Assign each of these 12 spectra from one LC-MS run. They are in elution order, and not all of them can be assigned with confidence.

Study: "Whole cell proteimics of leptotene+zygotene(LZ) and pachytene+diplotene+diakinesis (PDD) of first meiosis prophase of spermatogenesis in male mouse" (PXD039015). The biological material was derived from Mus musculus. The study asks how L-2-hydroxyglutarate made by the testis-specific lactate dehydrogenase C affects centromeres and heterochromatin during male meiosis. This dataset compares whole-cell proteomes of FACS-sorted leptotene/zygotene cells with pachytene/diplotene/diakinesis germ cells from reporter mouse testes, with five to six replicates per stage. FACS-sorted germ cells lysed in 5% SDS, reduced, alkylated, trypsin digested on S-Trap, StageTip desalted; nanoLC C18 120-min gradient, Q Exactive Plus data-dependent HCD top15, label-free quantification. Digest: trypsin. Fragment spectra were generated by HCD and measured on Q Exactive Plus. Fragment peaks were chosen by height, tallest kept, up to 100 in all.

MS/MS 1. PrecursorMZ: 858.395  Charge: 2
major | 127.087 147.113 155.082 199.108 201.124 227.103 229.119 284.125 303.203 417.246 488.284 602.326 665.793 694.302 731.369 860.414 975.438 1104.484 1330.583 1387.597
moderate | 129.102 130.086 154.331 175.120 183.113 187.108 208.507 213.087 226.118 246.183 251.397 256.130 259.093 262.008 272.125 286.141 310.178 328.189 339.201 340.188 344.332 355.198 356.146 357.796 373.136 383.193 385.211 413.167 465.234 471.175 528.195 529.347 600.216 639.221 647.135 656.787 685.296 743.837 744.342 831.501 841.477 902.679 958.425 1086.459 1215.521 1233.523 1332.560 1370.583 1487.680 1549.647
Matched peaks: {"147.113": "y1+ +K", "246.183": "y2+ +V", "303.203": "y3+ +G", "417.246": "y4+ +N", "488.284": "y5+ +A", "602.326": "y6+ +N", "731.369": "y7+ +E", "860.414": "y8+ +E", "975.438": "y9+ +D", "1104.484": "y10+ +E", "1233.523": "y11+ +E", "1330.583": "y12+ +P", "665.793": "y12++", "1387.597": "y13+ +G", "694.302": "y13++", "743.837": "y14++ +V", "229.119": "b2+ +LD", "328.189": "b3+ +V", "385.211": "b4+ +G", "129.102": "y1-H2O+", "130.086": "y1-NH3+", "1215.521": "y11-H2O+", "656.787": "y12-H2O++", "1370.583": "y13-NH3+", "685.296": "y13-H2O++", "310.178": "b3-H2O+", "201.124": "a2+", "127.087": "internal GP-CO", "155.082": "internal GP", "199.108": "internal PE-CO", "227.103": "internal PE", "259.093": "internal EE", "272.125": "internal DVG", "284.125": "internal GPE", "356.146": "internal PEE", "373.136": "internal EEN", "383.193": "internal VGPE", "413.167": "internal GPEE", "471.175": "internal PEED", "600.216": "internal PEEDE", "744.342": "y14++ M+1"}
Best match: LDVGPEEDEENANGVK via the M+1 peak (0.99)
Theoretical neutral mass: 1713.7693 Da
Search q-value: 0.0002
Neutral mass: 1714.775 Da (M+1 peak)

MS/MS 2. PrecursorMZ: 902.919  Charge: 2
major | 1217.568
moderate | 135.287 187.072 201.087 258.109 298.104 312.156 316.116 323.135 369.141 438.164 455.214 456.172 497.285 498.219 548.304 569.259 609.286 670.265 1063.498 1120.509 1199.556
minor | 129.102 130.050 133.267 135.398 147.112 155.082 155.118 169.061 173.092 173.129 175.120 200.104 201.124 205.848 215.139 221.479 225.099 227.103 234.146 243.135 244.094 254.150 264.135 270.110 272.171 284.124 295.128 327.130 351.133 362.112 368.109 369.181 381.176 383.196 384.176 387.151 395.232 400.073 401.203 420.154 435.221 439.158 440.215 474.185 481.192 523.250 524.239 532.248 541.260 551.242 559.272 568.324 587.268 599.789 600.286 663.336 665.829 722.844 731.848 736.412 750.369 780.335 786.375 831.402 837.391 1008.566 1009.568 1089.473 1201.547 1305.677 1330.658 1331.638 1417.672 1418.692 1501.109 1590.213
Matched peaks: {"147.112": "y1+ +K", "234.146": "y2+ +S", "435.221": "y5+ +GSG", "548.304": "y6+ +L", "663.336": "y7+ +D", "750.369": "y8+ +S", "837.391": "y9+ +S", "1063.498": "y11+ +PE", "532.248": "y11++", "1120.509": "y12+ +G", "1217.568": "y13+ +P", "609.286": "y13++", "1330.658": "y14+ +L", "665.829": "y14++", "1417.672": "y15+ +S", "187.072": "b2+ +EG", "316.116": "b3+ +E", "387.151": "b4+ +A", "474.185": "b5+ +S", "587.268": "b6+ +L", "129.102": "y1-H2O+", "523.250": "y11-H2O++", "1199.556": "y13-H2O+", "600.286": "y13-H2O++", "169.061": "b2-H2O+", "298.104": "b3-H2O+", "369.141": "b4-H2O+", "456.172": "b5-H2O+", "569.259": "b6-H2O+", "559.272": "a6+", "155.082": "internal PG", "173.092": "internal EA-CO", "173.129": "internal SL-CO", "201.087": "internal EA", "201.124": "internal SL", "227.103": "internal PE", "258.109": "internal GEA", "284.124": "internal GPE", "381.176": "internal PGPE", "401.203": "internal EASL"}
Best match: EGEASLPGPESSDLGSGSK via the M+1 peak (0.99)
Theoretical neutral mass: 1802.8170 Da
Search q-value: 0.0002
Species: Mus musculus
Neutral mass: 1803.823 Da (M+1 peak)

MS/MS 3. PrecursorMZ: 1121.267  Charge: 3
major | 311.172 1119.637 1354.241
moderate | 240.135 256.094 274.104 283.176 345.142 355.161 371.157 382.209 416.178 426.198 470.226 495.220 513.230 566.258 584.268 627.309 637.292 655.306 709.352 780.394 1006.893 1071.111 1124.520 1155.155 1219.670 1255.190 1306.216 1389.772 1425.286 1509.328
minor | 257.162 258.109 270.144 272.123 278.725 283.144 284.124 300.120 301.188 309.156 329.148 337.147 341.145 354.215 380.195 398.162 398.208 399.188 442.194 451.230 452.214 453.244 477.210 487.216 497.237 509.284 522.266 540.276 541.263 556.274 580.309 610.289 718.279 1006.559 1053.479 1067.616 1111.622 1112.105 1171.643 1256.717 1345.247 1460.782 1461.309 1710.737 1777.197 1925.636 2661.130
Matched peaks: no ion series assigned
Best match: unassigned
Neutral mass: 3360.779 Da

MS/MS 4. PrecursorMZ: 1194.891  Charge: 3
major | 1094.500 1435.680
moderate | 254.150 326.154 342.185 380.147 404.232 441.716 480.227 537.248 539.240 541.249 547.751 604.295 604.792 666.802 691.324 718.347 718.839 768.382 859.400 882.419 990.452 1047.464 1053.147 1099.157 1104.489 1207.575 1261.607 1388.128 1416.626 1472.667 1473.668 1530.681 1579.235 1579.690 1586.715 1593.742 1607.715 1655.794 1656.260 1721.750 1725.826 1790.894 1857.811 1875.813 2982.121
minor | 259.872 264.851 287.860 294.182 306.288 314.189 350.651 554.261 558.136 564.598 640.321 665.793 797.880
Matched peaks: {"541.249": "y4+", "640.321": "y5+ +V", "768.382": "y7+ +GA", "882.419": "y8+ +N", "441.716": "y8++", "1094.500": "y10+ +PD", "547.751": "y10++", "1207.575": "y11+ +I", "604.295": "y11++", "1435.680": "y13+ +PM", "718.347": "y13++", "1593.742": "y15+ +GT", "1388.128": "y28++", "1416.626": "y29++ +G", "1530.681": "y31++ +PM", "1607.715": "y33++ +GP", "1656.260": "y34++ +P", "1261.607": "b14+", "539.240": "y10-NH3++", "254.150": "b3-H2O+", "1725.826": "b20-H2O+", "326.154": "internal PPM", "342.185": "internal PMI", "480.227": "internal PGPPM", "537.248": "internal PGPPMG", "554.261": "internal PDNGAV", "604.792": "y11++ M+1"}
Best match: GTIPGPPMGPGPAMGPEGAAN(+0.98)MGTPMIPDNGAVHNDR (0.75); something else (0.25)
Neutral mass: 3581.651 Da

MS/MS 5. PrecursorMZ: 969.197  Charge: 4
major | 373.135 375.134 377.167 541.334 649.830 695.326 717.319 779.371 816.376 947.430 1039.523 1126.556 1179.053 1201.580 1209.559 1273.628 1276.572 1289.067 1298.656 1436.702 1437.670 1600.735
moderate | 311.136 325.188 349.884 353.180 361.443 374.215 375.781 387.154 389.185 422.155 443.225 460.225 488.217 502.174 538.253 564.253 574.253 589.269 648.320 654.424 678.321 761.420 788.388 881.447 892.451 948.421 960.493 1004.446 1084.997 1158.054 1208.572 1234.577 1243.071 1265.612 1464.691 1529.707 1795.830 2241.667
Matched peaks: {"377.167": "y3+ +DDK", "648.320": "y6+ +SAI", "1201.580": "y11+", "1298.656": "y12+ +P", "649.830": "y12++", "1795.830": "y17+", "1084.997": "y20++ +MLE", "1179.053": "y22++ +ST", "1243.071": "y23++ +Q", "1529.707": "y29++", "589.269": "b5+", "717.319": "b6+ +Q", "816.376": "b7+ +V", "947.430": "b8+ +M", "1004.446": "b9+ +G", "1276.572": "b12+ +TGN", "695.326": "b13++ +L", "788.388": "a7+", "389.185": "internal VMGT", "443.225": "internal NLQS", "538.253": "internal PPDLD"}
Best match: SREESQVMGTGNLQSTMLEGHGMN(+0.98)PPDLDLSAIDDK (0.65); something else (0.35)
Neutral mass: 3872.759 Da

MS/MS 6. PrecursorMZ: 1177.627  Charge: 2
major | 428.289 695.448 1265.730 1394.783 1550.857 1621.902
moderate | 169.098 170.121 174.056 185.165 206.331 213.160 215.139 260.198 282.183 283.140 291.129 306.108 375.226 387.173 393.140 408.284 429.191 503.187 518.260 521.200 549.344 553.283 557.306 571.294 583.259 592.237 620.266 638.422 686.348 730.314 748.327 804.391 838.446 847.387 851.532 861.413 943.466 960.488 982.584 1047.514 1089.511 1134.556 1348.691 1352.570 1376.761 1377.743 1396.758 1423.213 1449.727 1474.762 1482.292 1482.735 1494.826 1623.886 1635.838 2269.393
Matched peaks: {"260.198": "y2+ +IK", "428.289": "y4+ +PA", "638.422": "y6+ +PI", "695.448": "y7+ +G", "851.532": "y9+ +GV", "982.584": "y10+ +M", "1265.730": "y13+ +PSV", "1394.783": "y14+ +E", "1550.857": "y16+ +GV", "1621.902": "y17+ +A", "213.160": "b2+ +IV", "518.260": "b4+ +SW(+31.99)", "804.391": "b7+ +SQA", "861.413": "b8+ +G", "960.488": "b9+ +V", "1089.511": "b10+ +E", "1376.761": "y14-H2O+", "1377.743": "y14-NH3+", "282.183": "b3-H2O+", "943.466": "b9-NH3+", "185.165": "a2+", "169.098": "internal PA", "306.108": "internal SW(+31.99)", "393.140": "internal SW(+31.99)S", "521.200": "internal SW(+31.99)SQ", "571.294": "internal PSVMGV"}
Best match: IVSW(+31.99)SQAGVEPSVMGVGPIPAIK (0.90)
Theoretical neutral mass: 2353.2352 Da
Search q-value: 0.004
Neutral mass: 2353.239 Da

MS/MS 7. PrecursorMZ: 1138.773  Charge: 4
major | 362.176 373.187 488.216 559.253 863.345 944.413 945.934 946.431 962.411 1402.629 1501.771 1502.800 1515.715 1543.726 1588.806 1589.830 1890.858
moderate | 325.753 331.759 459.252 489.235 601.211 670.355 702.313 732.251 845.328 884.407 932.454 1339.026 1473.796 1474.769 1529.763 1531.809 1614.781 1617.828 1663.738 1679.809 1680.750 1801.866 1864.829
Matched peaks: {"1402.629": "y12+", "1515.715": "y13+ +L", "1890.858": "y16+ +PDY", "945.934": "y16++", "863.345": "b8+", "962.411": "b9+ +V", "601.211": "b6-H2O+", "732.251": "b7-H2O+", "845.328": "b8-H2O+", "373.187": "internal PFQ", "488.216": "internal PFQD", "489.235": "internal LPDY", "559.253": "internal PFQDA", "946.431": "y16++ M+1"}
Best match: SESGEEMLVPFQDAPVEVEENTELPDYLPEDESPTKEQDK via the M+2 peak (0.55); something else (0.45)
Neutral mass: 4551.063 Da (M+2 peak)

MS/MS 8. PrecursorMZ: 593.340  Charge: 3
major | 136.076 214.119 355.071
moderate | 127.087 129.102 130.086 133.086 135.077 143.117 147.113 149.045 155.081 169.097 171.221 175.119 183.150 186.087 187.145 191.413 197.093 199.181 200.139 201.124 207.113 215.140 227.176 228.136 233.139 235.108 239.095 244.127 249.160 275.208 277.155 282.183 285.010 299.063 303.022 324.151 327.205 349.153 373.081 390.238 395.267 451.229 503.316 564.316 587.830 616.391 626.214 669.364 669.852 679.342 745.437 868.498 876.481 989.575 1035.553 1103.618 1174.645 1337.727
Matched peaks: {"147.113": "y1+ +K", "275.208": "y2+ +K", "390.238": "y3+ +D", "503.316": "y4+ +L", "616.391": "y5+ +I", "745.437": "y6+ +E", "876.481": "y7+ +M", "989.575": "y8+ +L", "1103.618": "y9+ +N", "1174.645": "y10+ +A", "587.830": "y10++", "1337.727": "y11+ +Y", "669.364": "y11++", "214.119": "b2+ +VN", "327.205": "b3+ +L", "129.102": "y1-H2O+", "130.086": "y1-NH3+", "197.093": "b2-NH3+", "349.153": "internal YAN", "136.076": "imm Y"}
Best match: VNLLYANLMEILDKK via the M+1 peak (0.99)
Theoretical neutral mass: 1775.9855 Da
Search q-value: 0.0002
Species: Mus musculus
Neutral mass: 1776.998 Da (M+1 peak)

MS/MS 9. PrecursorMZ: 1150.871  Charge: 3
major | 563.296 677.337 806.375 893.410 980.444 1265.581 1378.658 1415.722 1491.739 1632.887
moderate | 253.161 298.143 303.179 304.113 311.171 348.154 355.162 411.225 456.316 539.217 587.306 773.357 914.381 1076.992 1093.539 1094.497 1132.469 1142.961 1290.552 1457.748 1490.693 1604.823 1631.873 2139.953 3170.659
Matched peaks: {"303.179": "y3+ +GAR", "563.296": "y5+ +PY", "677.337": "y6+ +N", "806.375": "y7+ +E", "893.410": "y8+ +S", "980.444": "y9+ +S", "1093.539": "y10+ +L", "1265.581": "y12+ +DG", "1378.658": "y13+ +L", "1491.739": "y14+ +L", "1604.823": "y15+ +I", "587.306": "b6+", "773.357": "b8+ +GE", "1132.469": "b11+ +DED", "1290.552": "b13+ +SA", "411.225": "b4-H2O+", "298.143": "internal PAE", "304.113": "internal SES", "355.162": "internal GPAE"}
Best match: LVSESAGEDEDSASNGPAEILLDGLSSENPYGAR via the M+1 peak (0.75); LVSESAGEDEDSASN(+0.98)GPAEILLDGLSSENPYGAR (0.15)
Either deamidation, or the instrument picked a heavier isotope.
Species: Mus musculus
Neutral mass: 3449.591 Da (M+1 peak)

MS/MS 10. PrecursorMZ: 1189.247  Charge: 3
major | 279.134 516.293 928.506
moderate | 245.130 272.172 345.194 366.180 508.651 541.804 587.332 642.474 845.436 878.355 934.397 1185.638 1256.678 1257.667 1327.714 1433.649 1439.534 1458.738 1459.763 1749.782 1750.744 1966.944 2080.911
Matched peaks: {"272.172": "y2+ +PR", "516.293": "y4+ +PF", "587.332": "y5+ +A", "928.506": "y9+", "1185.638": "y12+ +GSL", "1256.678": "y13+ +A", "1327.714": "y14+ +A", "1458.738": "y15+ +M", "1749.782": "b18+", "245.130": "internal PF"}
Best match: LDGGPVMNAGHPMGVNSDPFLMAAGSLGGNLAPFPR via the M+1 peak (0.70); LDGGPVMNAGHPMGVN(+0.98)SDPFLMAAGSLGGNLAPFPR (0.10); LDGGPVMN(+0.98)AGHPMGVNSDPFLMAAGSLGGNLAPFPR (0.10)
Either deamidation, or the instrument picked a heavier isotope.
Species: Mus musculus
Neutral mass: 3564.719 Da (M+1 peak)

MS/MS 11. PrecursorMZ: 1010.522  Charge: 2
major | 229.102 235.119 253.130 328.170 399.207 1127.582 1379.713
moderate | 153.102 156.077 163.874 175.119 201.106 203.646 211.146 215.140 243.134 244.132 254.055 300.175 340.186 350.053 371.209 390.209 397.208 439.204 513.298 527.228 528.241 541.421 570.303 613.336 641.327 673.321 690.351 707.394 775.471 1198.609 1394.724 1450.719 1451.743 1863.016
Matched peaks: {"156.077": "y1+ +H", "253.130": "y2+ +P", "707.394": "y6+", "1379.713": "y12+", "690.351": "y12++", "1450.719": "y13+ +A", "243.134": "b2+ +IE", "340.186": "b3+ +P", "570.303": "b5+ +MV", "641.327": "b6+ +A", "235.119": "y2-H2O+", "215.140": "a2+", "613.336": "a6+", "328.170": "internal PMV", "397.208": "internal PGIE", "399.207": "internal PMVA", "673.321": "internal PGIEFE"}
Best match: IEPMVAPGIEFEPMLIPH (0.90)
Theoretical neutral mass: 2019.0209 Da
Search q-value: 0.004
Species: Mus musculus
Neutral mass: 2019.029 Da

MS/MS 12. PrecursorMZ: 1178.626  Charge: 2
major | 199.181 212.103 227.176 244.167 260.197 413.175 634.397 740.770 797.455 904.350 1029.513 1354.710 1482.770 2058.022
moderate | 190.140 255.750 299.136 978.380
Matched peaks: {"260.197": "y2+ +IK", "634.397": "y5+ +NFL", "797.455": "y6+ +Y", "1354.710": "y11+", "1482.770": "y12+ +Q", "2058.022": "y17+", "1029.513": "y17++", "227.176": "b2+ +IL", "199.181": "a2+", "212.103": "internal PN", "299.136": "internal PNS", "413.175": "internal PNSN"}
Best match: ILAPNSNYQDVETLYNFLIK via the M+1 peak (0.90)
Theoretical neutral mass: 2354.2158 Da
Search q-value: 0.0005
Species: Mus musculus
Neutral mass: 2355.237 Da (M+1 peak)